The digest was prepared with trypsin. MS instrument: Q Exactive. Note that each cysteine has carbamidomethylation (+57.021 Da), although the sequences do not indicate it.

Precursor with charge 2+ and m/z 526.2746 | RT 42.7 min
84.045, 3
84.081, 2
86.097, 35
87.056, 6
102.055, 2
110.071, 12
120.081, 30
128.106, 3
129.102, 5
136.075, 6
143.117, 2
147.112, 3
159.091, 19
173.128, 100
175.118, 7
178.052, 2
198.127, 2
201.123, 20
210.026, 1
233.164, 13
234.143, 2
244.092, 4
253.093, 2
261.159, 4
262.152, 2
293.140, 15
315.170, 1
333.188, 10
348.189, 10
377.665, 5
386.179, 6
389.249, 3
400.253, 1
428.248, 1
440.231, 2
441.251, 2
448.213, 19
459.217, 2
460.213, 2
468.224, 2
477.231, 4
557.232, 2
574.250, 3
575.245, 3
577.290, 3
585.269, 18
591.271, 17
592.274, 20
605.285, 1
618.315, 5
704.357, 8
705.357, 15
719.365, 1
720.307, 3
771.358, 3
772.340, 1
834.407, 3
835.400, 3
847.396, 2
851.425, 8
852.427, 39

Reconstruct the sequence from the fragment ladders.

Precursor m/z 526.2746, charge 2+, neutral mass 1050.535 Da.

y series | from C-terminus | start H2O + H+ (19.018):
y1 147.112: +128.094 = K
y2 234.143: +87.031 = S
y4 477.231: +243.088 = a gap that could be D + Q, or E + N, or G + W
y5 591.271: +114.040 = N
y7 851.425: +260.154 = a gap that could be F + L/I
From the last y ion to the whole peptide (MH+): 200.12 = a gap that could be L/I + S, or T + V

b ladder from the N-terminus, baseline proton = 1.007:
b2 201.123: +200.116 = a gap that could be L/I + S, or T + V
b3 348.189: +147.066 = F
b? 704.357: +356.168 = a stretch that the mass alone does not identify
Interval from the last b ion to the full peptide (MH+ less H2O): 329.17 = a stretch that the mass alone does not identify

Across the two ladders, b 348.189 to the complement of y 591.271: 113.09 = L/I
Across the two ladders, b 704.357 to the complement of y 477.231: 129.04 = E
Across the two ladders, b 704.357 to the complement of y 234.143: 114.05 = N

What the steps support is [200.116 Da]FLNENSK; they leave the rest open. Mass does not tell L from I, so L stands for either.

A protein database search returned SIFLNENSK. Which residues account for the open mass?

200.116 Da is SI, whose residues add up to 200.116.
Its calculated mass is 1050.535 Da, and the precursor gives 1050.535.

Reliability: confident
Peaks accounted for: 147.112 y1; 234.143 y2; 477.231 y4; 591.271 y5; 851.425 y7; 201.123 b2; 348.189 b3; 704.357 b6; 129.102 y1-H2O; 459.217 y4-H2O; 574.250 y5-NH3; 173.128 a2; 233.164 internal IF-CO; 244.092 internal NE; 261.159 internal IF; 84.045 imm. E-H2O; 84.081 imm. K-NH3; 86.097 imm. L/I; 87.056 imm. N; 102.055 imm. E; 120.081 imm. F